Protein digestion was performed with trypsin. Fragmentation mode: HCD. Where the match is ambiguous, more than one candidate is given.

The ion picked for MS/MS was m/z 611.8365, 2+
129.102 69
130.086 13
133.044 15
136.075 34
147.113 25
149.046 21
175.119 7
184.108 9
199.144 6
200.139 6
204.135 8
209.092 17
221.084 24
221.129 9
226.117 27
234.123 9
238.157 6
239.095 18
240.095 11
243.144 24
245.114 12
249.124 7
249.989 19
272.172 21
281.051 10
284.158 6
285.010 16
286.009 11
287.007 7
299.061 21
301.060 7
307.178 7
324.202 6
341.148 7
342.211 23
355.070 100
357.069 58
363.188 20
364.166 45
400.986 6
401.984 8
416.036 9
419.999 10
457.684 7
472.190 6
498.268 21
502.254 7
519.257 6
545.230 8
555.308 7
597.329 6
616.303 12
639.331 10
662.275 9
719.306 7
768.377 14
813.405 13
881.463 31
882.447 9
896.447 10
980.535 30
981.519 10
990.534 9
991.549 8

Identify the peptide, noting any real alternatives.
NKVIEYISEK (prob. 99%)

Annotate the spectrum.
129.102 → y1-H2O
130.086 → y1-NH3
136.075 → Y immonium
147.113 → y1
226.117 → b2-NH3
243.144 → b2
284.158 → b5-NH3++
324.202 → b3-H2O
342.211 → b3
363.188 → y3
639.331 → y5
768.377 → y6
881.463 → y7
980.535 → y8

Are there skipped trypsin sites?
Cleavage was missed after K2, for a total of 1.

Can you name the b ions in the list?
b2 and b3.